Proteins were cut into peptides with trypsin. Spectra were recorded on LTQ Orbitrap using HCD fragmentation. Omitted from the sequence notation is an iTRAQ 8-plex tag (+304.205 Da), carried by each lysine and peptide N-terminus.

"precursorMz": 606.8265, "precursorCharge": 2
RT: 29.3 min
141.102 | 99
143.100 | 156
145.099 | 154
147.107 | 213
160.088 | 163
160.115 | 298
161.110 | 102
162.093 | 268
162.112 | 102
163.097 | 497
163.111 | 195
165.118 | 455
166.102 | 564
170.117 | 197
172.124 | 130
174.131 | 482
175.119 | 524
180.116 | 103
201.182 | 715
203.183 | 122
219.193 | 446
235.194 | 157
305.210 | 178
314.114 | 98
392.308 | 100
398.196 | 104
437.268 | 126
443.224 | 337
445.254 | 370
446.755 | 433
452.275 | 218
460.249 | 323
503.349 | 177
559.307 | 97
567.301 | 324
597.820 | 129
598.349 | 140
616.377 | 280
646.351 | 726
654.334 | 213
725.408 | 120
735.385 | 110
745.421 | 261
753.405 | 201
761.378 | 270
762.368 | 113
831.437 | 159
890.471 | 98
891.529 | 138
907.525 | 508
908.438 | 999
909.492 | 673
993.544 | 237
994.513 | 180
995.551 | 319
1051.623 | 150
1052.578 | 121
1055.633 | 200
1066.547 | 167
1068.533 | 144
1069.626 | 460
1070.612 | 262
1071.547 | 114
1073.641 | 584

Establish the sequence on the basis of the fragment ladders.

Precursor m/z 606.8265, charge 2+, neutral mass 1211.638 Da.

y series from the C-terminal end, starting value H2O + H+ (19.018):
y1 175.119: +156.101 = R
y? 460.249: +285.130 = a mass that would fit E + R, or V + W
y? 646.351: +186.102 = a mass that would fit S + V
y? 761.378: +115.027 = D
The last y ion falls 451.27 short of MH+, which corresponds to F with the terminal +304.21

b series from the N-terminal end, starting value H+ (1.007):
b1 452.275: +451.268 = F with the terminal +304.21
b2 567.301: +115.026 = D
b3 654.334: +87.033 = S
b4 753.405: +99.071 = V

Together the steps give FDSV<285.130>R, with each open stretch written as its mass.

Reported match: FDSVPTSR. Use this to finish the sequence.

The gap of 285.130 is PTS, calculated 285.132.
Its calculated mass is 1211.645 Da, and the precursor gives 1211.638.

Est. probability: 98%
Peak annotations: 175.119 y1, 305.210 tag ion, 443.224 y4-NH3, 452.275 b1, 460.249 y4, 567.301 b2, 597.820 precursor-H2O++, 646.351 y6, 654.334 b3, 725.408 a4, 735.385 b4-H2O, 753.405 b4, 761.378 y7